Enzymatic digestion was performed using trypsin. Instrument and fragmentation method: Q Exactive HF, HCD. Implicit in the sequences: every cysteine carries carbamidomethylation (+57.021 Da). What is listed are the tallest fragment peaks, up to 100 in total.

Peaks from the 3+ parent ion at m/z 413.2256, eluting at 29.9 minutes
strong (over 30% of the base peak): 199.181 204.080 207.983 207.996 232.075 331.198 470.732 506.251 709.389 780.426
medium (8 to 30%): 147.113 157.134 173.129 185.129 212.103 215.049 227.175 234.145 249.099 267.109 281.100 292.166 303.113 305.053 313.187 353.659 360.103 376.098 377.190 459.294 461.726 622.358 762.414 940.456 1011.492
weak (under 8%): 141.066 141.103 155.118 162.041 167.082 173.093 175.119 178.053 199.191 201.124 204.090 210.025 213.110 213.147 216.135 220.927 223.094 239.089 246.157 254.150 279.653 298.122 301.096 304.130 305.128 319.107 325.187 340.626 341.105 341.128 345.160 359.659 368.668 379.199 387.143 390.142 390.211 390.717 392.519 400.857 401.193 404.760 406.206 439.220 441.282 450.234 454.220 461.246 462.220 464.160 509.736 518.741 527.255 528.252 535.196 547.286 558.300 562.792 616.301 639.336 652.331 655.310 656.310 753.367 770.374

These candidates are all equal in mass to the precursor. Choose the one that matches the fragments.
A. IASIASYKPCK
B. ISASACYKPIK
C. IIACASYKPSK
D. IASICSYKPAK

C, peptide IIACASYKPSK.

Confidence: confident
Labelled peaks: 147.113 is y1; 157.134 is int. IA-CO; 185.129 is int. IA; 199.181 is a2; 204.080 is int. AC-CO; 216.135 is y2-H2O; 227.175 is b2; 232.075 is int. AC; 234.145 is y2; 292.166 is int. YK; 301.096 is int. CAS-H2O; 303.113 is int. ACA; 313.187 is y3-H2O; 319.107 is int. CAS; 331.198 is y3; 345.160 is int. IAC; 379.199 is int. SYK; 390.142 is int. ACAS; 390.717 is y7 2+; 441.282 is y4-H2O; 450.234 is int. ASYK; 459.294 is y4; 461.726 is y8-H2O 2+; 462.220 is y8-NH3 2+; 470.732 is y8 2+; 506.251 is y9 2+; 562.792 is y10 2+; 622.358 is y5; 709.389 is y6; 762.414 is y7-H2O; 780.426 is y7; 940.456 is y8; 1011.492 is y9